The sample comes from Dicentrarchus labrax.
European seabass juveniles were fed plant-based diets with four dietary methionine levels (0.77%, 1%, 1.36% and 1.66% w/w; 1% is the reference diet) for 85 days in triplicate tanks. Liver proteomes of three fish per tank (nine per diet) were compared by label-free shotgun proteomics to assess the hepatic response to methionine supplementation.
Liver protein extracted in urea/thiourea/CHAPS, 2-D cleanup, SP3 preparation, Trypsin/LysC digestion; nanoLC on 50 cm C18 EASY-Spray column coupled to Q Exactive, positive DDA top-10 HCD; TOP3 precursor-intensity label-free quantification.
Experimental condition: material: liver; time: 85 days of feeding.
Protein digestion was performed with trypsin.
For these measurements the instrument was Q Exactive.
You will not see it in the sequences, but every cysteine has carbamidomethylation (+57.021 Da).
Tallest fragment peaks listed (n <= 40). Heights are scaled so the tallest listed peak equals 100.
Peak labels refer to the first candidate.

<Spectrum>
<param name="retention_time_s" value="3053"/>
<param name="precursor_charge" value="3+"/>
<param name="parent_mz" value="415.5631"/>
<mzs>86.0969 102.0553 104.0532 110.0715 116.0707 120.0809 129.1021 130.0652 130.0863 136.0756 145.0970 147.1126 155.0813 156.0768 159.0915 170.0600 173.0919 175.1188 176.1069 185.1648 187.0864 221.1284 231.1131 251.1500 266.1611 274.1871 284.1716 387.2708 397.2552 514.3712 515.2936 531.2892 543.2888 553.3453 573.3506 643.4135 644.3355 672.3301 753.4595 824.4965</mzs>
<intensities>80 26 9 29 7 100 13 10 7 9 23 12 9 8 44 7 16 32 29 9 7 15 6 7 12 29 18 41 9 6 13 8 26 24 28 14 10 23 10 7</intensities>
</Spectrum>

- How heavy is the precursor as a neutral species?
  It is 1243.667 Da, since (m/z − 1.00728) × 3 gives that value.

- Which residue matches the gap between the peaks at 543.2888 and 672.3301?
  A difference of 129.0413 is observed; it matches glutamate (E), residue mass 129.0426.

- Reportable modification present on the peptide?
  No.

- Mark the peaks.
  immonium L/I at 86.0969 | immonium E at 102.0553 | b2-NH3(2+) at 120.0809 | immonium W at 159.0915 | y1 at 175.1188 | y2 at 274.1871 | y3 at 387.2708 | a5 at 515.2936 | b5 at 543.2888 | y4 at 573.3506 | a6 at 644.3355 | b6 at 672.3301

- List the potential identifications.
  RVTGEEWLVR [0.99]
Probable second peptide in the scan: FTATASLGVIHK (3+), giving y1 at 147.1126 | y2 at 284.1716 | y3 at 397.2552 | y5 at 553.3453 | y7 at 753.4595 | y8 at 824.4965